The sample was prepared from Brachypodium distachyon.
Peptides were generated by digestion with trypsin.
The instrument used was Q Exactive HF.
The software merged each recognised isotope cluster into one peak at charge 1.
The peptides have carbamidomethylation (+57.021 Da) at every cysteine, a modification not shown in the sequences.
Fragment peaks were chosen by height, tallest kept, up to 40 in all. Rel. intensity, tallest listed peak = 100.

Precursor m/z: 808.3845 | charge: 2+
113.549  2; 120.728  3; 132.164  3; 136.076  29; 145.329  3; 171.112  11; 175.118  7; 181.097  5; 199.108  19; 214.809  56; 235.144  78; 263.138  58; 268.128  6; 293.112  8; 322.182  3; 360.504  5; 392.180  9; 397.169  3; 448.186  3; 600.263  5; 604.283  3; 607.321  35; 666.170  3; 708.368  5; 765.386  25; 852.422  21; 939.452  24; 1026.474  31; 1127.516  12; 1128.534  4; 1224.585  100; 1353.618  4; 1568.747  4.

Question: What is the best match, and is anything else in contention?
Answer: VYEPTSSSGTPSTFR (confidence 0.99)

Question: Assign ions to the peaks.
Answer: 1224.585 -> y_12 | 235.144 -> a_2 | 263.138 -> b_2 | 607.321 -> y_5 | 1026.474 -> y_10 | 136.076 -> Imm-Y | 765.386 -> y_7 | 939.452 -> y_9 | 852.422 -> y_8 | 199.108 -> internal PT | 1127.516 -> y_11 | 171.112 -> internal PT-CO | 392.180 -> b_3 | 293.112 -> internal YE | 175.118 -> y_1 | 181.097 -> internal PT-H2O | 708.368 -> y_6 | 1353.618 -> y_13 | 604.283 -> y_12-NH3 2+ | 322.182 -> y_2

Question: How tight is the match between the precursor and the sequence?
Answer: The computed m/z is 808.3836; the error is therefore +1.2 ppm.